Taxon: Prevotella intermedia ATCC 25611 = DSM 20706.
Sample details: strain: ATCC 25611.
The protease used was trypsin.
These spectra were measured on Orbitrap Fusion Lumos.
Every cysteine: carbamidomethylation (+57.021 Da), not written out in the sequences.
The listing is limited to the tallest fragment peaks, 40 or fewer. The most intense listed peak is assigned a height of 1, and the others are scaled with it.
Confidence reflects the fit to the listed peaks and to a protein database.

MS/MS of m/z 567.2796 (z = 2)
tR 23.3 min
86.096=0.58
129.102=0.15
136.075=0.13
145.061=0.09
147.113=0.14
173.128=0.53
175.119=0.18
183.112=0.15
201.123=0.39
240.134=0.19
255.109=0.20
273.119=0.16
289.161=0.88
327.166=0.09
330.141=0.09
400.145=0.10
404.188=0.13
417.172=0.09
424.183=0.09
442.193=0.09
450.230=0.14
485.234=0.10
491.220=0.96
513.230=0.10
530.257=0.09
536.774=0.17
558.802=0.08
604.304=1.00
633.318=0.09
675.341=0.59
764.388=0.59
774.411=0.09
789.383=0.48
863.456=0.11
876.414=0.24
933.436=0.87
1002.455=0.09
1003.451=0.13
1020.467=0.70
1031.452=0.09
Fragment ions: 86.096: imm L/I | 145.061: int(SG) | 173.128: a2 | 175.119: y1 | 183.112: b2-H2O | 201.123: b2 | 240.134: b3-H2O | 255.109: int(SNA-H2O) | 273.119: int(SNA) | 289.161: y2 | 327.166: b4-H2O | 330.141: int(GSNA) | 404.188: y3 | 442.193: b5-NH3 | 491.220: y4 | 513.230: b6-NH3 | 530.257: b6 | 604.304: y5 | 675.341: y6 | 789.383: y7 | 876.414: y8 | 933.436: y9 | 1002.455: y10-H2O | 1003.451: y10-NH3 | 1020.467: y10
Likeliest peptide: LSGSNALSDNR (99%)
Chemical formula: C44H76N16O19; Calculated monoisotopic mass: 1132.5473 Da; Precursor mass error: -2.3 ppm; Share of listed intensity explained: 81%; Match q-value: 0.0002; Measured neutral mass: 1132.545 Da; Peptide ends: one end was not made by the enzyme; Order taken from the database: none